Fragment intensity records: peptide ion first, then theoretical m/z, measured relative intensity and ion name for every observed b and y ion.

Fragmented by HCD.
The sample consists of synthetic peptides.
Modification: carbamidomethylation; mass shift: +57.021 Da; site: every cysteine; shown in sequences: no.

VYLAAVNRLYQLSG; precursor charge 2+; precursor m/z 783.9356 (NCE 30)
-----
(163.071,18) y2
(263.139,100) b2
(276.155,11) y3
(376.223,41) b3
(404.214,6) y4
(444.259,10) b8 2+
(447.260,12) b4
(500.801,5) b9 2+
(518.297,14) b5
(567.277,2) y5
(582.332,5) b10 2+
(617.366,3) b6
(646.362,9) b11 2+
(702.904,2) b12 2+
(836.462,6) y7
(887.510,16) b8
(950.505,22) y8
(1000.594,21) b9
(1049.574,24) y9
(1120.611,34) y10
(1163.657,37) b10
(1191.648,41) y11
(1291.716,34) b11
(1304.732,26) y12
(1404.800,3) b12
-----

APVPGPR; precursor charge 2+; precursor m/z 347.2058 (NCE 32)
-----
(169.097,33) b2
(175.119,22) y1
(213.627,6) y4 2+
(268.166,2) b3
(272.172,4) y2
(329.193,5) y3
(426.246,100) y4
(525.314,15) y5
(622.367,5) y6
-----

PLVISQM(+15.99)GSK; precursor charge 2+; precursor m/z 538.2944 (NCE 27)
-----
(147.113,2) y1
(211.144,93) b2
(234.145,1) y2
(291.166,3) y3
(310.213,53) b3
(383.692,1) y7 2+
(423.297,11) b4
(433.226,2) y8 2+
(438.202,4) y4
(489.768,1) y9 2+
(510.329,2) b5
(566.260,7) y5
(653.292,51) y6
(766.376,77) y7
(865.445,100) y8
(978.529,19) y9
-----

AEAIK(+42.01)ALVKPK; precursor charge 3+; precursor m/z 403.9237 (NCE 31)
-----
(147.113,13) y1
(201.087,94) b2
(244.166,95) y2
(272.124,18) b3
(278.160,1) b5 2+
(292.710,2) y5 2+
(328.229,4) y6 2+
(372.261,53) y3
(385.208,5) b4
(413.281,70) y7 2+
(469.823,28) y8 2+
(471.329,41) y4
(505.342,24) y9 2+
(555.314,4) b5
(569.863,2) y10 2+
(584.413,56) y5
(626.351,2) b6
(655.450,100) y6
(825.556,68) y7
(938.640,4) y8
-----

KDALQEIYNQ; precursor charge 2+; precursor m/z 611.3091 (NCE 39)
-----
(147.076,100) y1
(244.129,30) b2
(261.119,52) y2
(278.658,4) b5 2+
(315.166,16) b3
(343.179,3) b6 2+
(424.183,6) y3
(428.250,21) b4
(556.309,17) b5
(685.352,44) b6
(798.436,23) b7
(961.499,4) b8
-----

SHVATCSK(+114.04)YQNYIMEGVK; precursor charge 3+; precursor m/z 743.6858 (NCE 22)
-----
(147.113,11) y1
(225.098,69) b2
(246.181,2) y2
(303.203,11) y3
(324.167,45) b3
(395.204,13) b4
(432.245,9) y4
(493.230,12) b8 2+
(496.251,9) b5
(541.271,6) y9 2+
(563.286,21) y5
(574.761,15) b9 2+
(622.803,9) y10 2+
(638.791,22) b10 2+
(656.282,10) b6
(676.370,25) y6
(695.812,11) b11 2+
(743.872,100) y11 2+
(777.344,16) b12 2+
(787.388,6) y12 2+
(833.886,10) b13 2+
(839.433,26) y7
(867.403,9) y13 2+
(899.406,3) b14 2+
(917.927,16) y14 2+
(953.476,78) y8
(963.927,5) b15 2+
(985.452,11) b8
(992.438,5) b16 2+
(1002.979,55) y16 2+
(1041.972,5) b17 2+
(1081.535,31) y9
(1148.515,5) b9
(1244.598,23) y10
(1276.574,2) b10
-----

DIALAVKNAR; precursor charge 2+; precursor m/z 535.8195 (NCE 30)
-----
(175.119,7) y1
(229.118,58) b2
(294.185,5) y5 2+
(300.155,91) b3
(329.703,13) y6 2+
(360.199,12) y3
(386.245,41) y7 2+
(413.239,13) b4
(421.764,91) y8 2+
(478.306,13) y9 2+
(484.277,19) b5
(488.294,37) y4
(583.345,7) b6
(587.362,44) y5
(658.399,100) y6
(771.484,42) y7
(842.521,51) y8
-----

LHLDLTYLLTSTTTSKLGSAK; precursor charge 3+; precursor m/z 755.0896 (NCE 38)
-----
(147.113,26) y1
(218.150,5) y2
(251.150,100) b2
(362.203,18) y4
(364.234,28) b3
(475.287,28) y5
(479.261,29) b4
(485.274,7) b8 2+
(591.322,7) y12 2+
(592.345,12) b5
(603.382,18) y6
(690.414,25) y7
(693.393,31) b6
(791.462,28) y8
(856.456,56) b7
(892.510,25) y9
(951.533,7) b17 2+
(969.540,36) b8
(993.557,26) y10
(1080.589,37) y11
(1082.625,6) b9
(1181.637,26) y12
(1183.672,6) b10
(1294.721,9) y13
(1407.805,6) y14
-----